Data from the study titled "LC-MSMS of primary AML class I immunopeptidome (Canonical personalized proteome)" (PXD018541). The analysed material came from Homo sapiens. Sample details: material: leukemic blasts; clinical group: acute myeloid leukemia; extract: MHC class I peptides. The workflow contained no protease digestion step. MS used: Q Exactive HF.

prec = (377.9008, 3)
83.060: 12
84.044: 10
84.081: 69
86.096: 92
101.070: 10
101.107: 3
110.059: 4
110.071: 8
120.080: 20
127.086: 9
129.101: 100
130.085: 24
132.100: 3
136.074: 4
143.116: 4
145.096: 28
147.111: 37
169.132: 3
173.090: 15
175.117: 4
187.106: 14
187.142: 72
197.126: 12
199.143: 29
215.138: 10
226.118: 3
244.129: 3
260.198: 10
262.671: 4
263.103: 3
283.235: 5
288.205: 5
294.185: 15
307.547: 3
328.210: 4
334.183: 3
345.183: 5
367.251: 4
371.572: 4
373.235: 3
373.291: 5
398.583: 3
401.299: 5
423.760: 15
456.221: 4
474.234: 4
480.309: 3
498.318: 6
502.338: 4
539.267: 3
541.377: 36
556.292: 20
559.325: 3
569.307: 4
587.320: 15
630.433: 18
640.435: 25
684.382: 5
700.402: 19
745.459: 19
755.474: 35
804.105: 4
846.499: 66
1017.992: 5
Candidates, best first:
  ATITDKELLK, probability 0.99
Modifications: none
Formula: C50H90N12O17
Explained intensity: 51%
Bond coverage: 8 of 9
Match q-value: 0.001
Measured neutral mass: 1130.681 Da
Assigned peaks: y1 147.111, y2 260.198, y3 373.291, y3++ 187.142, y4 502.338, y5 630.433, y6 745.459, y6++ 373.235, y7 846.499, y7++ 423.760, y8++ 480.309, b2 173.090, y1-NH3 130.085, a2 145.096, TDK internal 345.183, TDKE internal 474.234, immonium E-H2O 84.044, immonium K-NH3 84.081, immonium L/I 86.096, immonium K 101.107